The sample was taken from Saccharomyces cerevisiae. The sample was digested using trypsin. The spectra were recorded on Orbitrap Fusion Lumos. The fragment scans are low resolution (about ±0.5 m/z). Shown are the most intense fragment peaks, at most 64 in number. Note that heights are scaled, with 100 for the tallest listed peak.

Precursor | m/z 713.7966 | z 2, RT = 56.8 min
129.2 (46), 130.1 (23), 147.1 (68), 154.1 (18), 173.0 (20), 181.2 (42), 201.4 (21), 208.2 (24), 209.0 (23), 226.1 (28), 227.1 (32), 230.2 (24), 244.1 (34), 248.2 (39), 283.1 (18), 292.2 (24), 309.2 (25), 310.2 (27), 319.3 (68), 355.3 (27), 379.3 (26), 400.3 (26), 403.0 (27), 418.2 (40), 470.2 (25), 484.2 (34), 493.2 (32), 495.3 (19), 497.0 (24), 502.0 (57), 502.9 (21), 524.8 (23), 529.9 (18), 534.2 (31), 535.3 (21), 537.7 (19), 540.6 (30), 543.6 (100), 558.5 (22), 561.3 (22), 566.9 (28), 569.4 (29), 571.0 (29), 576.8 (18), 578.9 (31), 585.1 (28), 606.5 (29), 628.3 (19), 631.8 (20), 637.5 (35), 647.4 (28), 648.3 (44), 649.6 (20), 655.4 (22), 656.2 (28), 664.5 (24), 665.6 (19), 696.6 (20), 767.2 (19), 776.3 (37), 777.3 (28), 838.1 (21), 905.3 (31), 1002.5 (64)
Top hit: ENT(ph)PEQDDVATK [confident]
Mods: phosphorylation on T3; Precursor mass error: +8.8 ppm; Cleavages seen: 10 of 11; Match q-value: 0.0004; Source protein: DNA topoisomerase 2 (TOP2, P06786); Position in protein: 1312-1323; Species: Saccharomyces cerevisiae; Neutral mass: 1425.579 Da
Marked peaks:
y10-H3PO4²⁺ 543.6
y1 147.1
y3 319.3
y9 1002.5
y9²⁺ 502.0
y1-H2O 129.2
y6 648.3
y4 418.2
y2 248.2
y7 776.3
b2 244.1
b2-NH3 227.1
y8 905.3
b2-H2O 226.1
y4-H2O 400.3
y2-H2O 230.2
y11²⁺ 649.6